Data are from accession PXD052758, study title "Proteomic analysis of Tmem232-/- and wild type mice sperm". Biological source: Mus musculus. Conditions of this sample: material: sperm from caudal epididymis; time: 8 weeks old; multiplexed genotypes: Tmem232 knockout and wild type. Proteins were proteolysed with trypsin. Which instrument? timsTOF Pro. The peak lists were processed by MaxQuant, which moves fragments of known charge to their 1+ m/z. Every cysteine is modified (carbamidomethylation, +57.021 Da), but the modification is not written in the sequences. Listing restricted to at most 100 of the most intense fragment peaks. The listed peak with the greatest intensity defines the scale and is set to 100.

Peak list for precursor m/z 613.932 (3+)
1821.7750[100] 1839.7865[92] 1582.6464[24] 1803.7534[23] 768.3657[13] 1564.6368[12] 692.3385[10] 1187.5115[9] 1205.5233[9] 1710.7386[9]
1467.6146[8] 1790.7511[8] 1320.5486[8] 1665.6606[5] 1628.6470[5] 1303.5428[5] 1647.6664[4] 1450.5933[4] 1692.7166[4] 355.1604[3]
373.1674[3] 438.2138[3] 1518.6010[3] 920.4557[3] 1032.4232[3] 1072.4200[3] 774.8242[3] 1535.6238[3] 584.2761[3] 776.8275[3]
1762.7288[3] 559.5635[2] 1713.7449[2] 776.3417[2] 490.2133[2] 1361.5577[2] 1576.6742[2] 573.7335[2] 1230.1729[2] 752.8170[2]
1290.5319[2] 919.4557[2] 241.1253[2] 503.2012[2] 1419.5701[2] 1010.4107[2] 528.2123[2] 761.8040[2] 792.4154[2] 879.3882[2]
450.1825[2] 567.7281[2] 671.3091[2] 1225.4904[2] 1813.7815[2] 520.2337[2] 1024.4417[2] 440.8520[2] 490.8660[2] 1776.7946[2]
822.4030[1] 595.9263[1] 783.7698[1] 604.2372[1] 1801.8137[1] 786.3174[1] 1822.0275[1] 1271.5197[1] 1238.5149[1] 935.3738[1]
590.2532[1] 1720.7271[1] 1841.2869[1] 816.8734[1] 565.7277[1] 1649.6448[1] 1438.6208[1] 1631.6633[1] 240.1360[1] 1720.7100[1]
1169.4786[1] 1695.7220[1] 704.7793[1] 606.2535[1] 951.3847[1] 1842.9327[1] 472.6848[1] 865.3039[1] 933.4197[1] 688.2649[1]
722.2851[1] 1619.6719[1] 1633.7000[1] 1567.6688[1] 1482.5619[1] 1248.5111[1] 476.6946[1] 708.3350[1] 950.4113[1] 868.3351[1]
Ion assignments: nothing assigned
Peptide call: no confident match
Observed mass: 1838.774 Da